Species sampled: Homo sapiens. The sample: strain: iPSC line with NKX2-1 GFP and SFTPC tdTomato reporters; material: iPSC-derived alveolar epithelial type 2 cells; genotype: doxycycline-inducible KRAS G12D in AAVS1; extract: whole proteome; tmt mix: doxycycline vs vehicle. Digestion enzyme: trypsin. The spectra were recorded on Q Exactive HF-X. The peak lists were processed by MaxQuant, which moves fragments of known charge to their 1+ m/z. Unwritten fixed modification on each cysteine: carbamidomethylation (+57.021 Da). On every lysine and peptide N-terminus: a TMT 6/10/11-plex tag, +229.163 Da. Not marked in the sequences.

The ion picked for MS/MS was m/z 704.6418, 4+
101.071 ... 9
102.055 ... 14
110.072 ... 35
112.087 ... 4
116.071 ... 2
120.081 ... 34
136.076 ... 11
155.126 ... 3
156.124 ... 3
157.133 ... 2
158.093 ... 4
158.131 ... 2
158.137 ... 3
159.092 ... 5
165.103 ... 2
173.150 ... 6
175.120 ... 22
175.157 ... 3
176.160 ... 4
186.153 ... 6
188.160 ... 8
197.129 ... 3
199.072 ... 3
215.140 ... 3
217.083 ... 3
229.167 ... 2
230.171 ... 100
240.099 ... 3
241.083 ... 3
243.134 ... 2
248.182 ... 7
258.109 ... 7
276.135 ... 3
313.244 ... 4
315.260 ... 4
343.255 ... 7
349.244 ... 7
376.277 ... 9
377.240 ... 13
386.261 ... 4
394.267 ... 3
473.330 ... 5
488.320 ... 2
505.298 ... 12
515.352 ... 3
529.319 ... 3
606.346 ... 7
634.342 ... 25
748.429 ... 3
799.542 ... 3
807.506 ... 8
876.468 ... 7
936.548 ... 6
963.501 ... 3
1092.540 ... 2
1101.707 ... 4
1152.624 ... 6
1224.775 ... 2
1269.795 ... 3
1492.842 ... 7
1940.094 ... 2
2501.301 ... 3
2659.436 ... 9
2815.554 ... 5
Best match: FQELESETLKSEEFQKR
Confidence: almost certain
Chemical formula: C117[13C]12H206N27[15N]3O39
Theoretical neutral mass: 2814.5372 Da
Mass error: +0.3 ppm
Cleavages seen: 10 of 16
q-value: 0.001
Protein's organism: Homo sapiens
Ions assigned: cleaved tag at 230.171 | immonium F at 120.081 | b3 at 634.342 | y1 at 175.120 | immonium E at 102.055 | b1 at 377.240 | b2 at 505.298 | immonium Q at 101.071 | y4 at 807.506 | a1 at 349.244 | b5 at 876.468 | a3 at 606.346 | y7 at 1152.624 | y5 at 936.548 | prec at 2815.554 | y1-NH3 at 158.093 | immonium R-NH3 at 112.087 | b6 at 963.501 | y2-NH3 at 515.352 | b7 at 1092.540 | y12 at 1940.094